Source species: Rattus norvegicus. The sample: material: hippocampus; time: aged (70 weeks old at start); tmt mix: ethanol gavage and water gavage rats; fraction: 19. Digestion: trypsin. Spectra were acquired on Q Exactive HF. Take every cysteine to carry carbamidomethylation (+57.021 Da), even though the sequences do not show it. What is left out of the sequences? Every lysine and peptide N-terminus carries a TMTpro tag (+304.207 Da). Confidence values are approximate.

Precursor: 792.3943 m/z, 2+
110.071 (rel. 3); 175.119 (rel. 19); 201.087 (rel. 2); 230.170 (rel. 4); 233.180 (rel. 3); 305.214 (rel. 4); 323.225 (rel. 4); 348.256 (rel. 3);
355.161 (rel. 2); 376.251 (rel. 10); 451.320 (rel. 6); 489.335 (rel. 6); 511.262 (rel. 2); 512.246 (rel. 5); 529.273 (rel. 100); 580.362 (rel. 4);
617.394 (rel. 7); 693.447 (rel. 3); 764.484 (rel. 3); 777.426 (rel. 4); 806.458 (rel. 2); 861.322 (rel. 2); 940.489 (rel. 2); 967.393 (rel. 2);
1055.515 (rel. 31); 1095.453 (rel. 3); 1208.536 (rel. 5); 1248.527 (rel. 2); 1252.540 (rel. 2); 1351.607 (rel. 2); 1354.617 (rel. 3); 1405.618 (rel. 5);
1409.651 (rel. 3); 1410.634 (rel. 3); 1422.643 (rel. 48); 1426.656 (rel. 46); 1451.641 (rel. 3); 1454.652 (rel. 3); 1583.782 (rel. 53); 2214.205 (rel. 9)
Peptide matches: {"ALQCYDPAADR": 0.99}
Elemental formula: C61[13C]7H107N17[15N]2O22S
Mass error: +0.4 ppm
Share of listed intensity explained: 61%
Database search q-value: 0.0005
From protein: Kelch-like family member 26 (Klhl26, A0ABK0LIM8)
Protein's organism: Rattus norvegicus
Measured neutral mass: 1582.774 Da
Residues the ladder does not order: P7-D10
Fragment annotation:
y1 175.119
intact tag 305.214
a1 348.256
internal-DPAA 355.161
b1 376.251
b2 489.335
y5-H2O 511.262
y5-NH3 512.246
y5 529.273
b3 617.394
b4 777.426
b5 940.489
y8 967.393
b6 1055.515
y9 1095.453
y10 1208.536
p 1583.782